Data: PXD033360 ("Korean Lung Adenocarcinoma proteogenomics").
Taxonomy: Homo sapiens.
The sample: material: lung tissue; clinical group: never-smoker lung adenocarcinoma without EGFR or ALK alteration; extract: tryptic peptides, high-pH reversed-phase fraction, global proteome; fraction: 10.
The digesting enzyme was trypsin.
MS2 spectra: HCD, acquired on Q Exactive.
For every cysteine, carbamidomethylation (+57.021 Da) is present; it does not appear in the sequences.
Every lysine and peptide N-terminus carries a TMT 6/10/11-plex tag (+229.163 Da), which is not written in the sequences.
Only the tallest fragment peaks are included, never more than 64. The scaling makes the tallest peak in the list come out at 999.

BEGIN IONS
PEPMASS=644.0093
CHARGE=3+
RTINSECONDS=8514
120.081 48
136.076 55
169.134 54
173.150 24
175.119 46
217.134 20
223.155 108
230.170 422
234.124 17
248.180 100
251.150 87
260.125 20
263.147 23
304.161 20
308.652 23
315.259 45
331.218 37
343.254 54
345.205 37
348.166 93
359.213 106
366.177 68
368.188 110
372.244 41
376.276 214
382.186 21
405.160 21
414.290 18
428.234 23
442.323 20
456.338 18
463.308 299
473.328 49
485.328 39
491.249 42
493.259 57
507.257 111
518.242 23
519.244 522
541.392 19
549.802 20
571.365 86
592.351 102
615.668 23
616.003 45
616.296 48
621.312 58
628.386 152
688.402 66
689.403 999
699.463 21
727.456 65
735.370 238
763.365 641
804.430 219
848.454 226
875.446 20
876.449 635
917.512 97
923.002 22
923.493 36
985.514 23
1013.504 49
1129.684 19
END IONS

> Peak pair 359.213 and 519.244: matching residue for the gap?
The residue matching the gap of 160.031 is cysteine (C) with carbamidomethylation, residue mass 160.031.

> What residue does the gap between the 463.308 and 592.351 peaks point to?
The gap amounts to 129.043; the matching residue is glutamate (E) at residue mass 129.043.

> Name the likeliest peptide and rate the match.
ECPFLHIDPESK
ID confidence: confident

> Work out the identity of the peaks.
y1 (376.276); y2 (463.308); y3 (592.351); y4 (689.403); y4^2+ (345.205); y5 (804.430); y6 (917.512); b1 (359.213); b2 (519.244); b3 (616.296); b4 (763.365); b5 (876.449); b6 (1013.504); b6^2+ (507.257); b8^2+ (621.312); y2-H2O^2+ (223.155); a1 (331.218); a2 (491.249); a4 (735.370); a5 (848.454); a6 (985.514); internal LH (251.150); internal HID (366.177); internal CPF (405.160); internal CPFL (518.242); immonium F (120.081); tag ion (230.170)

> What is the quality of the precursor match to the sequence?
Computed m/z 644.0097, giving -0.6 ppm error.

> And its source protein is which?
Cleavage and polyadenylation specificity factor subunit 4 (CPSF4, O95639), residues 109 to 120.